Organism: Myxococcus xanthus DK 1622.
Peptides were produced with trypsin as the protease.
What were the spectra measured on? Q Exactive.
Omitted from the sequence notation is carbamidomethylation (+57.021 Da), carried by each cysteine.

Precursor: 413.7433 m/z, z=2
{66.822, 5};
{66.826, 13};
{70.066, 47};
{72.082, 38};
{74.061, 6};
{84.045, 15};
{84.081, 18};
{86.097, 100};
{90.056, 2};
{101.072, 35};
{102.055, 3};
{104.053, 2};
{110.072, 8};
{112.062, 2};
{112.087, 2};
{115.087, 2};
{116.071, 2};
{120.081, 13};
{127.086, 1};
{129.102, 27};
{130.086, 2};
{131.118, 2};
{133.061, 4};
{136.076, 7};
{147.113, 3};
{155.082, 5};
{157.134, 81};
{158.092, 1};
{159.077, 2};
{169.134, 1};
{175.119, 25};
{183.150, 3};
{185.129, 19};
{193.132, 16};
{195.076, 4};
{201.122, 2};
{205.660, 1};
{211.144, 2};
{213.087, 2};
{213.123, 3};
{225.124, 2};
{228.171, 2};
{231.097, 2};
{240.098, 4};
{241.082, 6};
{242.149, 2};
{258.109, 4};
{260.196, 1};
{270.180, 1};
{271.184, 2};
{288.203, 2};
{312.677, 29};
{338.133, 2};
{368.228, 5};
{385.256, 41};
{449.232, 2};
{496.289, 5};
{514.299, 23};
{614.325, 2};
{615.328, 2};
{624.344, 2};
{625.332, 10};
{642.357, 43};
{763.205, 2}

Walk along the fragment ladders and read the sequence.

A precursor at m/z 413.7433 with charge 2+ means a neutral mass of 825.472 Da.

y ladder, read from the C-terminal end, beginning with water plus a proton (19.018):
y1 175.119: +156.101 = R
y2 288.203: +113.084 = L/I
y3 385.256: +97.053 = P
y4 514.299: +129.043 = E
y5 642.357: +128.058 = Q
MH+ exceeds the last y ion by 184.12, corresponding to a gap, perhaps A + L/I

These singly charged ions give only part of the sequence: [184.12 Da]QEPLR. Leu and Ile weigh the same, so both are written L.

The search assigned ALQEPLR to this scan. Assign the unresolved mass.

- AL: calculated 184.121, observed 184.12
The peptide's calculated mass is 825.471 Da.

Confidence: 99%
Peak annotations:
ion	m/z
y1	175.119
y2	288.203
y3	385.256
y4	514.299
y5	642.357
b2	185.129
y1-NH3	158.092
y3-NH3	368.228
y4-H2O	496.289
y5-H2O	624.344
y5-NH3	625.332
y5-H2O(2+)	312.677
a2	157.134
int(PL-CO)	183.150
int(PL)	211.144
int(QE-H2O)	240.098
int(LQ)	242.149
int(QE)	258.109
imm. P	70.066
imm. E-H2O	84.045
imm. L/I	86.097
imm. Q	101.072
imm. E	102.055
imm. R-NH3	112.087